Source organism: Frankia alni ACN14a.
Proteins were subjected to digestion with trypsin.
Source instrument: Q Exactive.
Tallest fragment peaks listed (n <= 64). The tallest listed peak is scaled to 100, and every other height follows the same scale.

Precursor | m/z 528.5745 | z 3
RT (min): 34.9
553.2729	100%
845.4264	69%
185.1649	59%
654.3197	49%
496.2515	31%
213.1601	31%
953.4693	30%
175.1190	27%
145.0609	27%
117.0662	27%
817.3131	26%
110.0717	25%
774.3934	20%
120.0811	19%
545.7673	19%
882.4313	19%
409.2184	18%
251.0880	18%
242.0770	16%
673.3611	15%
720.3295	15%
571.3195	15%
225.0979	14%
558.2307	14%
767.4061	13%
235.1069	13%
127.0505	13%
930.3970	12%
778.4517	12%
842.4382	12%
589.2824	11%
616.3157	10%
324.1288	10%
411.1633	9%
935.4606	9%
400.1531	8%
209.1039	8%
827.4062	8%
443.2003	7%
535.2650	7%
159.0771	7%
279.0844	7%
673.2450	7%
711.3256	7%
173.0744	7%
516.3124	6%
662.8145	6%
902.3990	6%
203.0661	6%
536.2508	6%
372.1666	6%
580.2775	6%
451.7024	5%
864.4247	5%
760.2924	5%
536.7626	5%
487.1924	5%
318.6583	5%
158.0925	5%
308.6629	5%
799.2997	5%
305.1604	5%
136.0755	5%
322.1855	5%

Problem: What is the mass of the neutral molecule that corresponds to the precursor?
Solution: Multiplying (m/z − 1.00728) by 3 gives a neutral mass of 1582.702 Da.

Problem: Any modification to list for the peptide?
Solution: Nope.

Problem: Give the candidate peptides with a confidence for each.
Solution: GSDFSHADLTGSSFR (secure, 99%)

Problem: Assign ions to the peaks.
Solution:
553.2729: y5
654.3197: y6
496.2515: y4
953.4693: y9
175.1190: y1
145.0609: b2
117.0662: a2
817.3131: b8
110.0717: H immonium
120.0811: F immonium
545.7673: y10^2
882.4313: y8
409.2184: y3
242.0770: b3-18
720.3295: y13^2
225.0979: int(SH)
767.4061: y7
235.1069: int(FS)
127.0505: b2-18
930.3970: b9
589.2824: y11^2
324.1288: int(HAD)
411.1633: int(SHAD)
935.4606: y9-18
400.1531: b8-18^2
209.1039: int(HA)
443.2003: int(FSHA)
535.2650: y5-18
159.0771: int(TG)
711.3256: y13-18^2
662.8145: y12^2
902.3990: a9
203.0661: int(SD)
536.2508: y5-17
372.1666: int(FSH)
580.2775: y11-18^2
864.4247: y8-18
536.7626: y10-18^2
487.1924: int(DFSH)
318.6583: y6-18^2
158.0925: y1-17
799.2997: b8-18
305.1604: y2-17
322.1855: y2

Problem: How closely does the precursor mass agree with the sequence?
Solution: +0.3 ppm, based on a calculated m/z of 528.5743.

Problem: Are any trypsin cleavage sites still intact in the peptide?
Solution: None.

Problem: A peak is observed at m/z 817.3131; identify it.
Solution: That's b8 at m/z 817.3131, in other words the first 8 residues (GSDFSHAD), charge 1+.

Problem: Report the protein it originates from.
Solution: Pentapeptide repeat-containing protein (FRAAL2569, Q0RMN1), residues 110 to 124.